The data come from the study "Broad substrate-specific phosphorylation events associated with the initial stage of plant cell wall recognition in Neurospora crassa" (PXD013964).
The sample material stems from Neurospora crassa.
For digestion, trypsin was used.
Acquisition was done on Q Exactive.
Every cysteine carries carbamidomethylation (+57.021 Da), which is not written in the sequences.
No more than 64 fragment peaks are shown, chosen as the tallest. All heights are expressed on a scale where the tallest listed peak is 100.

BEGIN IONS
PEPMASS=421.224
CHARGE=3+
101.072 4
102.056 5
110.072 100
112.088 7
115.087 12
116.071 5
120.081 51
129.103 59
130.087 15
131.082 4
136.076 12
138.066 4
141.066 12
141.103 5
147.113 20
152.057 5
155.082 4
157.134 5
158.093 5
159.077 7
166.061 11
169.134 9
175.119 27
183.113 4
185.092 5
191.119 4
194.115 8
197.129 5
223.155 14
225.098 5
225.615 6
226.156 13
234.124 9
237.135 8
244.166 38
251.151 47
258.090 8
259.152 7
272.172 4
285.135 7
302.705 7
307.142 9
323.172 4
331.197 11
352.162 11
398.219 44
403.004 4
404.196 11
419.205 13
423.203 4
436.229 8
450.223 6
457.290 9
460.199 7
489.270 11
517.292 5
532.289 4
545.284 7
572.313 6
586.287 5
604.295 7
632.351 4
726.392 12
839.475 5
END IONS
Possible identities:
* ADVHIGPDGRPK (fairly confident)
Monoisotopic mass: 1260.6575 Da
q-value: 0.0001
From protein: RNP domain-containing protein (NCU02404, V5ILJ4)
Species: Neurospora crassa
Order not fixed by the main ion series: A1-H4, G6-P7, G9-R10
Peak annotations:
  147.113 y1
  244.166 y2
  457.290 y4
  572.313 y5
  726.392 y7
  839.475 y8
  423.203 b4
  129.103 y1-H2O
  130.087 y1-NH3
  226.156 y2-H2O
  159.077 a2
  352.162 int. DVH
  110.072 imm. H
  112.088 imm. R-NH3